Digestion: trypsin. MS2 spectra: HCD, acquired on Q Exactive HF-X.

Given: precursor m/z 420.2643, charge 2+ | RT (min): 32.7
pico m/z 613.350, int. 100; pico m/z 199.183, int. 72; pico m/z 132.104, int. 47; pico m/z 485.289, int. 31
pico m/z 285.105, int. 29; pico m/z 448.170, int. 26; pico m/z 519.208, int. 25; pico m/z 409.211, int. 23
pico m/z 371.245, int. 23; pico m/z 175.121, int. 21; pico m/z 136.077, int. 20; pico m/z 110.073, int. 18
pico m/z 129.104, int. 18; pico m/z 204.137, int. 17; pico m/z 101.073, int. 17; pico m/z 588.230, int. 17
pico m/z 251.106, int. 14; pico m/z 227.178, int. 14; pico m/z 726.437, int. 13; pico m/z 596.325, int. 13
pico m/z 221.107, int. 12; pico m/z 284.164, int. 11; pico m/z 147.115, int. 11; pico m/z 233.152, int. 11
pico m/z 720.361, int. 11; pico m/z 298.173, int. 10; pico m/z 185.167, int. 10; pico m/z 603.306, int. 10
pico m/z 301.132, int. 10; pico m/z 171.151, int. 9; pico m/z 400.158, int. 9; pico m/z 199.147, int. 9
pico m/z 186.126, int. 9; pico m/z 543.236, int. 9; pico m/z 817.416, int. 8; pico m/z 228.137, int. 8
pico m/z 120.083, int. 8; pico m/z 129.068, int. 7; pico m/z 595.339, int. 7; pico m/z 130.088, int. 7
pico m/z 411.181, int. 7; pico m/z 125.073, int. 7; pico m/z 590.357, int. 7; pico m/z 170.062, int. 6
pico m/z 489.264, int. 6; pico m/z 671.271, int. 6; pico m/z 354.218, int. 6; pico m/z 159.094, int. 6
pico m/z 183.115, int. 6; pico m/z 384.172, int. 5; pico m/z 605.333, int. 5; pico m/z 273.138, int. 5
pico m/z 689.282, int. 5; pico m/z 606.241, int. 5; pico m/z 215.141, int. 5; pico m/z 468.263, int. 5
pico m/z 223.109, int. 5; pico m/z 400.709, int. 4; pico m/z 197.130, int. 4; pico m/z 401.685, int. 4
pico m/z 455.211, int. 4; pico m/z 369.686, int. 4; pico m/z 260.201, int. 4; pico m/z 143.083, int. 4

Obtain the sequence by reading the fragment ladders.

A precursor at m/z 420.2643 with charge 2+ means a neutral mass of 838.514 Da.

Starting from water plus a proton (19.018), the y series reads from the C-terminus:
y1 175.121: +156.103 = R
y3 371.245: +196.124 = a gap that may be P + V (this step gives no order)
y4 485.289: +114.044 = N
y5 613.350: +128.061 = Q
y6 726.437: +113.087 = L/I
Step from the last y ion to MH+: 113.08 = L/I

Together the steps give LLQN[196.124 Da]R, with each open stretch written as its mass. L stands for leucine or isoleucine, which have the same mass.

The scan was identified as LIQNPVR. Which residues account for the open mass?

196.124 = PV (calculated 196.121)
Peptide mass: 838.502 Da (calculated).

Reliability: almost certain, 99%
Peak assignments: y1 at 175.121; y3 at 371.245; y4 at 485.289; y5 at 613.350; y6 at 726.437; b2 at 227.178; y3-NH3 at 354.218; y4-NH3 at 468.263; y5-NH3 at 596.325; a2 at 199.183; imm(Q) at 101.073